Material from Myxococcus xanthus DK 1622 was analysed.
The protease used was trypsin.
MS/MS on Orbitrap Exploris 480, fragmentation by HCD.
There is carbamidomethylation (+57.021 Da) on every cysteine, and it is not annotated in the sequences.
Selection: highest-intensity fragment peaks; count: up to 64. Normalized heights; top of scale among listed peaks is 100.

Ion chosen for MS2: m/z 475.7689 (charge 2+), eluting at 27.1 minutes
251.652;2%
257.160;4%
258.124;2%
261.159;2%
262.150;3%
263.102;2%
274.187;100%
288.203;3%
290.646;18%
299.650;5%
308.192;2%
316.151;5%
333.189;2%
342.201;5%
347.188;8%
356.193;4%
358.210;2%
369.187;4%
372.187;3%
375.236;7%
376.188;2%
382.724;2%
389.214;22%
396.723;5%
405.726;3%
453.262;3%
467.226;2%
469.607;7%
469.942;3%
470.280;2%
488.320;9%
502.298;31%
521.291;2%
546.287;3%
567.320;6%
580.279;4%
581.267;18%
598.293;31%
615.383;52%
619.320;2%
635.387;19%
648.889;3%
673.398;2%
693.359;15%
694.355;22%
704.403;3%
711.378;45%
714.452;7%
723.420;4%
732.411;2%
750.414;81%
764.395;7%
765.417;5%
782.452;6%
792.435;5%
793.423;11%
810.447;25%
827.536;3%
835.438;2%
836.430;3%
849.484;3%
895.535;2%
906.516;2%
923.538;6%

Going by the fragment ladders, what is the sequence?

Converting the precursor at m/z 475.7689 (2+) to neutral mass gives 949.523 Da.

y series, reading in from the C-terminus, initial value water plus a proton (19.018):
y2 262.150: +243.132 = a gap that may be D + K, or R + S (this step gives no order)
y3 375.236: +113.086 = L/I
y4 488.320: +113.084 = L/I
y5 635.387: +147.067 = F
y6 750.414: +115.027 = D
y7 849.484: +99.070 = V
From the last y ion to the intact peptide (MH+): 101.05 = T

Reading, N- to C-terminus: TVDFLL[243.132 Da] (unresolved stretches are given as masses). Leu and Ile weigh the same, so both are written L.

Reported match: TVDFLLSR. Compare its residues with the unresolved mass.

SR weighs 243.133, for the gap of 243.132.
Peptide mass: 949.523 Da (calculated).

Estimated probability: 0.99
Fragment matches: 262.150 y2, 316.151 b3, 358.210 y3-NH3, 375.236 y3, 488.320 y4, 635.387 y5, 732.411 y6-H2O, 750.414 y6, 849.484 y7
Apparently also in the isolation window: QTRPDLVLLDVR/3 at m/z 475.61, with 274.187 y2, 389.214 y3, 502.298 y4, 598.293 b5, 615.383 y5, 711.378 b6, 714.452 y6, 810.447 b7, 827.536 y7, 923.538 b8